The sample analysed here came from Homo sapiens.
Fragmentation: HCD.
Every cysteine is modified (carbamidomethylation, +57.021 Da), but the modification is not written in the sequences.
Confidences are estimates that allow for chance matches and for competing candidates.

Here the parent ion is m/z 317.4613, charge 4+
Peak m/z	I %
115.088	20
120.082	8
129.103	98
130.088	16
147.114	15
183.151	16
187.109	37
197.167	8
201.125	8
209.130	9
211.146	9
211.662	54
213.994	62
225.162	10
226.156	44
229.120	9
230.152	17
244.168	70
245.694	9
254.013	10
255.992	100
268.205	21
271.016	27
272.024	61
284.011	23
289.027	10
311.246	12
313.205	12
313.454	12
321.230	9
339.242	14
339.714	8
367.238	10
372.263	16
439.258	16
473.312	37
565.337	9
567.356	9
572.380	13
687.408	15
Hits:
1. KKPILDVTKPK, 0.99
Formula: C59H107N15O15
Theoretical neutral mass: 1265.8071 Da
Source protein: Leucine zipper transcription factor-like protein 1 (LZTFL1, Q9NQ48)
Residues: 127-137
Order taken from the database: P3-L5
Fragment ions: 129.10 [b2^2] | 244.17 [y2] | 226.16 [y2-H2O] | 473.31 [y4] | 439.26 [PILD internal] | 130.09 [y1-NH3] | 372.26 [y3] | 147.11 [y1] | 687.41 [y6] | 339.24 [KPI internal] | 572.38 [y5] | 313.21 [precursor-NH3^4] | 313.45 [precursor-NH3^4 iso1] | 339.71 [b6-NH3^2]